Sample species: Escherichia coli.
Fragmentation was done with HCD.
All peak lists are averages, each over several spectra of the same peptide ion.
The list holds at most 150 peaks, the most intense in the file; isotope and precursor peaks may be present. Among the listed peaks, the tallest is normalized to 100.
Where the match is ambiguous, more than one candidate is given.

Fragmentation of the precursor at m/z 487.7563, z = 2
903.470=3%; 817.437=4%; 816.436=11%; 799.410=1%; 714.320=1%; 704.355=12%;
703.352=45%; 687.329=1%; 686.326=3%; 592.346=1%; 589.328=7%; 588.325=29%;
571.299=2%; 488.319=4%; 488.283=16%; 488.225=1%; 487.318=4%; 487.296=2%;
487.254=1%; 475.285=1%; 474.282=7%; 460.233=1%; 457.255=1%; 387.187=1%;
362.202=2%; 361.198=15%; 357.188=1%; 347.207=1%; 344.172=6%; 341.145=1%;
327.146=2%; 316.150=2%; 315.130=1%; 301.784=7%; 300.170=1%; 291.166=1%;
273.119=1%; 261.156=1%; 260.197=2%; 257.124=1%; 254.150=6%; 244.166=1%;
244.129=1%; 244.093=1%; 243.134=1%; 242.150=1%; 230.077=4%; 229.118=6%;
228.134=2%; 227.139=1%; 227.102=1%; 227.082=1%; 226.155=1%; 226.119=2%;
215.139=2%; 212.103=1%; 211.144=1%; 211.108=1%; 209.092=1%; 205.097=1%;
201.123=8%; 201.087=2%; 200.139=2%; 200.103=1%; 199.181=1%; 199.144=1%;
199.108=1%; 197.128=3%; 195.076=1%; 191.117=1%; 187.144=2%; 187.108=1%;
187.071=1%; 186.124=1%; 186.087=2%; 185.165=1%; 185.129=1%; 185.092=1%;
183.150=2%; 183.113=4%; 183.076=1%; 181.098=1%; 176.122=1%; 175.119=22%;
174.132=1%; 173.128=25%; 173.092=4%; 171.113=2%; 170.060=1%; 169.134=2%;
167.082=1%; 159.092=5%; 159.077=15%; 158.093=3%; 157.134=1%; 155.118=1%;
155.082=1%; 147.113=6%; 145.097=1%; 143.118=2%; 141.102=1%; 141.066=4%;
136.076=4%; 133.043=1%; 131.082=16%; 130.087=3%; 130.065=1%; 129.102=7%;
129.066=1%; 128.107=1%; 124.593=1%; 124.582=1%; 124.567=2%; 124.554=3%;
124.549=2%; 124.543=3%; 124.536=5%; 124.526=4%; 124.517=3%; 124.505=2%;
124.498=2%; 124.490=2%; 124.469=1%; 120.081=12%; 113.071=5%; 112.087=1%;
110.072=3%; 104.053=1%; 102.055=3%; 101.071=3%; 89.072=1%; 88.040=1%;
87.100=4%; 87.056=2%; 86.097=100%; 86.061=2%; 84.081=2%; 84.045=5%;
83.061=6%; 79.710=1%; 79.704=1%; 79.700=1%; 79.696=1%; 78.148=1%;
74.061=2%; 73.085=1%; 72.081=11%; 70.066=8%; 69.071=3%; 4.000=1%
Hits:
1) ASIN(deam)NLWR (prob. 70%)
2) ASIDNLWR (prob. 30%)
Fragment assignments (first sequence):
86.10  imm(L/I)
703.35  y5
588.33  y4
173.13  int SI-CO
175.12  y1
131.08  a2
159.08  b2
361.20  y2
704.36  y5 isotope
816.44  y6
201.12  int SI
589.33  y4 isotope
474.28  y3
344.17  y2-NH3
254.15  b3-H2O
229.12  int IN(deam)
159.09  imm(W)
183.11  int SI-H2O
141.07  b2-H2O
230.08  int N(deam)N
817.44  y6 isotope
87.10  imm(L/I) isotope
686.33  y5-NH3
903.47  y7
158.09  y1-NH3
571.30  y4-NH3
228.13  int NL
316.15  int SIN(deam)
87.06  imm(N)
362.20  y2 isotope
200.14  int NL-CO
457.26  y3-NH3
174.13  int SI-CO isotope
687.33  y5-NH3 isotope
799.41  y6-NH3
387.19  b4
300.17  int LW
176.12  y1 isotope
475.29  y3 isotope
112.09  imm(R-NH3)
244.17  a3